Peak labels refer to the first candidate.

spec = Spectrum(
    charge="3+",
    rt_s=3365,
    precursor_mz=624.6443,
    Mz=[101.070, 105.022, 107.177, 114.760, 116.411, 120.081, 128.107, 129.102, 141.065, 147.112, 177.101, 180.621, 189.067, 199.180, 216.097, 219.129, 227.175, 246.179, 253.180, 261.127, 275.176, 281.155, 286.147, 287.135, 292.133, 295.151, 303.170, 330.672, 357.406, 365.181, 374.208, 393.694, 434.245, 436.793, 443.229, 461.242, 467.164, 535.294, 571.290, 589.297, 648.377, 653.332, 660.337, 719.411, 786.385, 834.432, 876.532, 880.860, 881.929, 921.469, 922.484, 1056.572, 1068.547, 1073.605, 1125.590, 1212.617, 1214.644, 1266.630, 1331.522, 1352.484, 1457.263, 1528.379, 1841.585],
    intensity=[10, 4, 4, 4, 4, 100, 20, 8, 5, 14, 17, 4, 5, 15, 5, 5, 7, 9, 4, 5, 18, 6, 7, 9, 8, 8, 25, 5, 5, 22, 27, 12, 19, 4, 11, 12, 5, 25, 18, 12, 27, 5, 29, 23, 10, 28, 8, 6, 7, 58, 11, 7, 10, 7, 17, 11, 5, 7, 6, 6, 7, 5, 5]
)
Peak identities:
* 101.070 = Q immonium
* 120.081 = F immonium
* 128.107 = a1
* 129.102 = y1-H2O
* 147.112 = y1
* 189.067 = internal-GM
* 216.097 = internal-SQ
* 246.179 = y2
* 275.176 = a2
* 287.135 = internal-ASQ
* 303.170 = b2
* 374.208 = b3
* 434.245 = y4
* 443.229 = b4-H2O
* 461.242 = b4
* 535.294 = y5
* 571.290 = b5-H2O
* 589.297 = b5
* 648.377 = y6
* 660.337 = b6
* 719.411 = y7
* 786.385 = b8-H2O
* 834.432 = y8
* 921.469 = y9
* 1068.547 = y10
First choice: (ac)-IFASQASGFSDALTGMVK
Chance of being right: 0.99
Modifications: acetylation on the N-terminus
Elemental formula: C83H130N20O27S
Calculated mass: 1870.9135 Da
Precursor mass error: -1.3 ppm
Cleavages seen: 14 of 17
Protein: Collagen alpha-1(XIV) chain (COL14A1, Q05707)
Protein positions: 899-916

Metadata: organism=Homo sapiens. The sample was digested using trypsin. Fragmentation = HCD.